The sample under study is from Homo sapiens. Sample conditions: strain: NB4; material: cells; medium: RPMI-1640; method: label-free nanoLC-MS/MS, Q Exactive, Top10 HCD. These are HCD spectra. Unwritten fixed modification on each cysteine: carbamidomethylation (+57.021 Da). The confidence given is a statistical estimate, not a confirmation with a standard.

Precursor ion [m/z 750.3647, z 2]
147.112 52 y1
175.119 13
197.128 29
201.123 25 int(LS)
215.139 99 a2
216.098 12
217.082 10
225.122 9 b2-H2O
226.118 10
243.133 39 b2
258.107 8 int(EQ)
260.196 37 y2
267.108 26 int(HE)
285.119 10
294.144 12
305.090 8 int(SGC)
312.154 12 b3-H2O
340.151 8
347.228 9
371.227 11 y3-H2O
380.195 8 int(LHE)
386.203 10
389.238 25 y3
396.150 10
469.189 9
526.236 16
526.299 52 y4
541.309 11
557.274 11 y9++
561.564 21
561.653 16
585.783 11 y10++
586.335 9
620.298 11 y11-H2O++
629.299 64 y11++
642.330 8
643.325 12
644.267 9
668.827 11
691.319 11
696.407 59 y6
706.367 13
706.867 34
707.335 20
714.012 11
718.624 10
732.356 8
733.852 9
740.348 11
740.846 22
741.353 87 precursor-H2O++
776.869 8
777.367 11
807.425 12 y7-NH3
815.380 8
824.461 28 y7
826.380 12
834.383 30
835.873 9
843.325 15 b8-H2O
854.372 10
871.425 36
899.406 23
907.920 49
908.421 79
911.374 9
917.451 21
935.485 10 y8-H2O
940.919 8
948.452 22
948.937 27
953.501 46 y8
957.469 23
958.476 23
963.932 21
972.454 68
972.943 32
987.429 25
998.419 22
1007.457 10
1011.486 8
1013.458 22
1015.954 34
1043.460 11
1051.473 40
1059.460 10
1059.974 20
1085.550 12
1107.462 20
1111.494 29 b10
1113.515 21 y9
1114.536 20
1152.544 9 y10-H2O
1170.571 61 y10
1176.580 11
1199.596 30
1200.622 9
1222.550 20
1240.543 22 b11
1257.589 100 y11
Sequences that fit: {"ELSGCEQGLHEIK": 0.99}
Mods: only the fixed ones; Intensity explained: 44%; Backbone bonds with an ion: 10 of 12; Protein: Methylated-DNA--protein-cysteine methyltransferase (MGMT, P16455); Organism: Homo sapiens; Observed mass: 1498.715 Da; Order not shown by the fragments: E1-L2, G8-L9